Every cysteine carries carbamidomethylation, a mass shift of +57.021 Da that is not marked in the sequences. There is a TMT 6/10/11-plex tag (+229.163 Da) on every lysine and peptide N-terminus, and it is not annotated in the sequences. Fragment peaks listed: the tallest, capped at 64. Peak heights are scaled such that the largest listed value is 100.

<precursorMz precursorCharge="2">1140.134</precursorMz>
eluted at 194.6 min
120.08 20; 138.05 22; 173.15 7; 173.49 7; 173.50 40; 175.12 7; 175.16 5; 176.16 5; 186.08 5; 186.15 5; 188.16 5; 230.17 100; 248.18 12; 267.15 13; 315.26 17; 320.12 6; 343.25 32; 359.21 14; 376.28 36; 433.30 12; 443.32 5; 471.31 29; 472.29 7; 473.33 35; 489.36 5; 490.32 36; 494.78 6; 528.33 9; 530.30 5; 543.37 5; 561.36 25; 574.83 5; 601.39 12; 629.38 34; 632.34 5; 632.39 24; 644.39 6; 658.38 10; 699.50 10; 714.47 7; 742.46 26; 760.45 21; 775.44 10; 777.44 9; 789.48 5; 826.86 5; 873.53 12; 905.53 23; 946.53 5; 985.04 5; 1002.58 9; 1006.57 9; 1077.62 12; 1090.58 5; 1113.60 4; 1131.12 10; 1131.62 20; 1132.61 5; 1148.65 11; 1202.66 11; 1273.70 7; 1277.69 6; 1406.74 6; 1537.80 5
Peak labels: intact tag 230.17; a1 315.26; b1 343.25; y1 376.28; y2 433.30; a2 443.32; b2 471.31; y3 490.32; b3 528.33; y4 561.36; a4 601.39; b4 629.38; y5 632.39; a5 714.47; b5 742.46; y6 760.45; y7 873.53; b6 905.53; y8 1002.58; b7 1006.57; b8 1077.62; y9-H2O 1113.60; parent-H2O++ 1131.12; y9 1131.62; b9 1148.65; y10 1202.66; y11 1273.70; b10 1277.69; b11 1406.74; y13 1537.80
Suggested sequence: LQGTIYTAAEEIQAAGGK, confident, 99%
Chemical formula: C95[13C]8H169N23[15N]2O32 | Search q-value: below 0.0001 | Precursor neutral mass: 2278.253 Da

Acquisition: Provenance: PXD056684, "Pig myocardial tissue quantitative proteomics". Origin (species): Sus scrofa domesticus. Sample details: strain: Large White; material: myocardial tissue. Enzymatic digestion was performed using trypsin. Instrument: Orbitrap Fusion, HCD.